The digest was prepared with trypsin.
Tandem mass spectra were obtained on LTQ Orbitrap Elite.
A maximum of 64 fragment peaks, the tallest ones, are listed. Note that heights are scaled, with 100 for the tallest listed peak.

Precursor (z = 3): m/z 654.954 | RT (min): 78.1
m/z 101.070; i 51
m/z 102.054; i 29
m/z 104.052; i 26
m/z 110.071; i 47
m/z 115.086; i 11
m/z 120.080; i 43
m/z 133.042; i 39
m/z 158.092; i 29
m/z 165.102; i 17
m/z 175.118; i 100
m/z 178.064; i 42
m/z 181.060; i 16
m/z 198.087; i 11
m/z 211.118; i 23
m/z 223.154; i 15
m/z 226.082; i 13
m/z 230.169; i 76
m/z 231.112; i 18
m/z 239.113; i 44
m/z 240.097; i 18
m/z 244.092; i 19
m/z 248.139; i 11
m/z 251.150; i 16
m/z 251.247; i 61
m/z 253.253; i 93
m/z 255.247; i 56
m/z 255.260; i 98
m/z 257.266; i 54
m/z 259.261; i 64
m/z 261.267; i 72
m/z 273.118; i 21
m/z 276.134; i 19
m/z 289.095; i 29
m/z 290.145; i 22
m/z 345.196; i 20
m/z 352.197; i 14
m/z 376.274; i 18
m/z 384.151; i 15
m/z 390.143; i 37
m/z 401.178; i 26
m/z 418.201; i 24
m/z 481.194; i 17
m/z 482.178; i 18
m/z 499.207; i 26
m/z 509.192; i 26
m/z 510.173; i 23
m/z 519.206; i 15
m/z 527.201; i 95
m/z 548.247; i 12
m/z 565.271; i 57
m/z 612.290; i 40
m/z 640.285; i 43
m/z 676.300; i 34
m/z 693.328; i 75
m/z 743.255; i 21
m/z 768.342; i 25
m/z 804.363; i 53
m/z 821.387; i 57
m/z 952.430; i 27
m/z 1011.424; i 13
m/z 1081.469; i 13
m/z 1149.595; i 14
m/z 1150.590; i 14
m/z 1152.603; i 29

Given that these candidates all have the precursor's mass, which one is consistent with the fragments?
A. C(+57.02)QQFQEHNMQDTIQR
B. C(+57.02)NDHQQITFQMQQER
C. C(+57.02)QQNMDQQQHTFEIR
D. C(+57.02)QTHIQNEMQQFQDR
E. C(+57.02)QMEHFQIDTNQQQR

Best fit: D
b and y ions that find a matching peak: 2 for A, 2 for B, 2 for C, 14 for D and 3 for E.

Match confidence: 0.99
Annotation:
m/z 101.07: imm(Q)
m/z 102.05: imm(E)
m/z 104.05: imm(M)
m/z 110.07: imm(H)
m/z 120.08: imm(F)
m/z 133.04: a1
m/z 158.09: y1-17
m/z 175.12: y1
m/z 211.12: int(TH-28)
m/z 223.15: int(HI-28)
m/z 226.08: int(NE-18)
m/z 239.11: int(TH)
m/z 244.09: int(NE)
m/z 248.14: int(QF-28)
m/z 251.15: int(HI)
m/z 273.12: y2-17
m/z 276.13: int(QF)
m/z 289.10: b2
m/z 290.15: y2
m/z 352.20: int(THI)
m/z 390.14: b3
m/z 401.18: y3-17
m/z 418.20: y3
m/z 499.21: a4
m/z 509.19: b4-18
m/z 510.17: b4-17
m/z 527.20: b4
m/z 548.25: y4-17
m/z 565.27: y4
m/z 612.29: a5
m/z 640.29: b5
m/z 676.30: y5-17
m/z 693.33: y5
m/z 768.34: b6
m/z 804.36: y6-17
m/z 821.39: y6
m/z 952.43: y7
m/z 1011.42: b8
m/z 1081.47: y8